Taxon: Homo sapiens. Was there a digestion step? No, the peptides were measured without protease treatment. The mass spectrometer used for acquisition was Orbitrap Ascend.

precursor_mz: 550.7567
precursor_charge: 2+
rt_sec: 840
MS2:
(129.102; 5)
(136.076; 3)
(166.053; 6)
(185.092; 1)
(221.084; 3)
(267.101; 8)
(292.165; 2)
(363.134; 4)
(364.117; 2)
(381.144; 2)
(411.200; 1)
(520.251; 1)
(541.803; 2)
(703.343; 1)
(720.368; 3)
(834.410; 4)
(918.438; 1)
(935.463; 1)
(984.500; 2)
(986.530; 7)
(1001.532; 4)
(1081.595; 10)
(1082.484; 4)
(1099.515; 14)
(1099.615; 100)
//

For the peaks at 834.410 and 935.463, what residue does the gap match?
Between the peaks lies a gap of 101.053, matching threonine (T), for which the residue mass is 101.048.

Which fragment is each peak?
[(166.053, "y1 +M[Oxidation]"), (267.101, "y2 +T"), (381.144, "y3 +N"), (292.165, "b2 +YK"), (520.251, "b4 +NN"), (720.368, "b6 +TV"), (834.410, "b7 +N"), (935.463, "b8 +T"), (363.134, "y3-H2O"), (364.117, "y3-NH3"), (703.343, "b6-NH3"), (918.438, "b8-NH3"), (136.076, "imm. Y")]

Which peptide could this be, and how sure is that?
YKNNTVNTM[Oxidation]
Estimated probability: 99%
Not ruled out: n/a

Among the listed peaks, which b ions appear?
b2, b4, b6, b7 and b8.

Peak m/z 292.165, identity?
Identity of m/z 292.165: b2 - the first 2 residues (YK), charge 1+.

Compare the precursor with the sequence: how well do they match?
From the calculated m/z, 550.7557, an error of +1.8 ppm follows.

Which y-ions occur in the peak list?
y1, y2 and y3.